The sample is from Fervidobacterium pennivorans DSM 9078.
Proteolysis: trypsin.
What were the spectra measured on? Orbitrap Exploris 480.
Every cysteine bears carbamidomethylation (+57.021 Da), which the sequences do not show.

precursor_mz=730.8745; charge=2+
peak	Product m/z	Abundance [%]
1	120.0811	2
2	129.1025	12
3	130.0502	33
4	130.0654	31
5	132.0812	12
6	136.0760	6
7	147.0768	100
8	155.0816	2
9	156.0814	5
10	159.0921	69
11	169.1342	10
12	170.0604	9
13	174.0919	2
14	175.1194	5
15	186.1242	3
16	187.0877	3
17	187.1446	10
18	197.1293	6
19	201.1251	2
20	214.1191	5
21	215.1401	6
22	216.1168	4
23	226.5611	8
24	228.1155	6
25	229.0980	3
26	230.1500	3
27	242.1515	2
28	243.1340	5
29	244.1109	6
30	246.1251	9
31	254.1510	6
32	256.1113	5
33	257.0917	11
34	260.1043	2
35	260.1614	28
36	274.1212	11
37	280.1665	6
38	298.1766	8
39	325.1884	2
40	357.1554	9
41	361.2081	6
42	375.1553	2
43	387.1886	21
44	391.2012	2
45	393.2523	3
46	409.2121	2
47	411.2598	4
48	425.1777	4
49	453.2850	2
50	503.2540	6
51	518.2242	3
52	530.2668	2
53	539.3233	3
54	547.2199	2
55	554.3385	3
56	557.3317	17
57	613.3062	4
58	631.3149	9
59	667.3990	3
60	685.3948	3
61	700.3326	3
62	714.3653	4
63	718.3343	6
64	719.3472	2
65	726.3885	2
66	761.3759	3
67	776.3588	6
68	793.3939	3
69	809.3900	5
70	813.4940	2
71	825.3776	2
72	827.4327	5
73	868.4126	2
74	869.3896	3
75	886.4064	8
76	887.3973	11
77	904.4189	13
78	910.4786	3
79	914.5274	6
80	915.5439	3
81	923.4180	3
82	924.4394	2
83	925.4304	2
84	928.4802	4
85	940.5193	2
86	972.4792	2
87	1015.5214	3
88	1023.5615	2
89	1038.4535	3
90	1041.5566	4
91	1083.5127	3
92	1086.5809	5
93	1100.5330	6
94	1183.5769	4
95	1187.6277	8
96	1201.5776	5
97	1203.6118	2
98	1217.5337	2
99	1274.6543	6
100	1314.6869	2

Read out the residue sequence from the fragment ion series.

The uncharged mass of the precursor at m/z 730.8745 (2+) is 1459.734 Da.

The y series is read from the C-terminus and starts from water plus a proton (19.018):
y1 147.0768: +128.0590 = Q
y2 260.1614: +113.0846 = L/I
y3 361.2081: +101.0467 = T
y5 557.3317: +196.1236 = perhaps P + V (order unknown)
y6 685.3948: +128.0631 = Q
y7 813.4940: +128.0992 = K
y8 914.5274: +101.0334 = T
y10 1086.5809: +172.0535 = perhaps D + G (order unknown)
y11 1187.6277: +101.0468 = T
y12 1274.6543: +87.0266 = S
Last y -> MH+ (whole peptide): 186.09 = W

From a start of one proton (1.007), the b ions read from the N-terminal end:
b2 274.1212: +273.1139 = perhaps C(+57.02) + L/I, or S + W (order unknown)
b ion 547.2199: +273.0987 = perhaps C(+57.02) + L/I, or S + W (order unknown)
b ion 776.3588: +229.1389 = perhaps K + T (order unknown)
b ion 904.4189: +128.0601 = Q
b ion 1100.5330: +196.1141 = perhaps P + V (order unknown)
b ion 1201.5776: +101.0446 = T
From the end of the b ladder to the whole peptide (MH+, less water): 241.15 = perhaps L/I + Q (order unknown)

Reading, N- to C-terminus: WST<172.0535>TKQ<196.1141>TLQ (unresolved stretches are given as masses). Leu and Ile weigh the same, so both are written L.

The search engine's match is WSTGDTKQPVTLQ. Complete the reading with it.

- GD: calculated 172.048, observed 172.0535
- PV: calculated 196.121, observed 196.1141
Total: 1459.731 Da calculated, 1459.734 Da from the precursor.

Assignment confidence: very strong
Ions assigned: 130.0502 is y1-NH3, 147.0768 is y1, 159.0921 is immonium W, 169.1342 is int PV-CO, 187.1446 is int TL-CO, 197.1293 is int PV, 201.1251 is int VT, 215.1401 is int TL, 230.1500 is int TK, 242.1515 is y2-H2O, 243.1340 is y2-NH3, 246.1251 is a2, 256.1113 is b2-H2O, 260.1614 is y2, 274.1212 is b2, 280.1665 is int PVT-H2O, 298.1766 is int PVT, 325.1884 is int QPV, 357.1554 is b3-H2O, 361.2081 is y3, 375.1553 is int TGDT, 411.2598 is int PVTL, 453.2850 is int KQPV, 539.3233 is y5-H2O, 547.2199 is b5, 557.3317 is y5, 685.3948 is y6, 776.3588 is b7, 813.4940 is y7, 886.4064 is b8-H2O, 887.3973 is b8-NH3, 904.4189 is b8, 914.5274 is y8, 1083.5127 is b10-NH3, 1086.5809 is y10, 1100.5330 is b10, 1183.5769 is b11-H2O, 1187.6277 is y11, 1201.5776 is b11, 1274.6543 is y12, 1314.6869 is b12